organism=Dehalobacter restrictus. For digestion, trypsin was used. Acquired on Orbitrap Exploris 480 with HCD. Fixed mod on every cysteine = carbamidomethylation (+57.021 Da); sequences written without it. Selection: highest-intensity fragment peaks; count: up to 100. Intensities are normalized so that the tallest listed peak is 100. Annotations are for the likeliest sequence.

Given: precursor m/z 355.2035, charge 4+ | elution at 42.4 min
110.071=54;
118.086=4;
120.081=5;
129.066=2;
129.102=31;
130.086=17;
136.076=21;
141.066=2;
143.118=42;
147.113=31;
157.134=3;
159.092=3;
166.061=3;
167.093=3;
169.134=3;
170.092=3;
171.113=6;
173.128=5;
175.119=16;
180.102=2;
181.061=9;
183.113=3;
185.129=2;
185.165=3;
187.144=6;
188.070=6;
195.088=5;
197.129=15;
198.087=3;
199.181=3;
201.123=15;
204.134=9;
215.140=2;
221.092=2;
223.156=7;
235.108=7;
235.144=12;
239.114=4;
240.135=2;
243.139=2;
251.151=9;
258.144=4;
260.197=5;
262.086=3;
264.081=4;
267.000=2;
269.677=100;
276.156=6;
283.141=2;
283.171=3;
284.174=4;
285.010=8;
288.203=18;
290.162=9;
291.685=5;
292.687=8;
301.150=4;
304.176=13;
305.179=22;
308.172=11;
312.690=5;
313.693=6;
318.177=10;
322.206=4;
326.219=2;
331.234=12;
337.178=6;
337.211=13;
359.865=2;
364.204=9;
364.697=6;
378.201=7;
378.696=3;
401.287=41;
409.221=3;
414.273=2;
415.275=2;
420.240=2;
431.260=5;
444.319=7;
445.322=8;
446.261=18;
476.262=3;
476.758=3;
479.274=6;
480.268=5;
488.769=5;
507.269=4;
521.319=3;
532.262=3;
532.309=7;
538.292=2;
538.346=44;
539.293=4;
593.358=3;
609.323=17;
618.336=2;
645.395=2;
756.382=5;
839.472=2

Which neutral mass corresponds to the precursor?
From (m/z − 1.00728) × 4 we get 1416.785 Da.

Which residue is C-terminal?
Residue: lysine (K).

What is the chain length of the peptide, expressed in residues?
It has 13 residues.

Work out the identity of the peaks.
[(110.071, "immonium H"), (129.102, "y1-H2O"), (130.086, "y1-NH3"), (147.113, "y1"), (204.134, "y2"), (258.144, "y5-NH3++"), (301.150, "y3-NH3"), (308.172, "int. GHI"), (318.177, "y3"), (359.865, "y10+++"), (378.201, "b7-H2O++"), (378.696, "b7-NH3++"), (409.221, "int. GHIT"), (420.240, "y8++"), (431.260, "y4"), (488.769, "y9++"), (532.309, "y5"), (539.293, "y10++"), (618.336, "b6-H2O"), (645.395, "y6"), (756.382, "b7-NH3"), (839.472, "y8")]

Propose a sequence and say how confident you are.
QLVTHGHITINGK
P(correct): 99%
Other contenders: none found

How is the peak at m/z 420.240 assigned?
The signal at m/z 420.240 corresponds to y8++, namely the last 8 residues (GHITINGK), charge 2+.

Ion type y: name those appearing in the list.
y1, y2, y3, y4, y5, y6, y8, y9 and y10.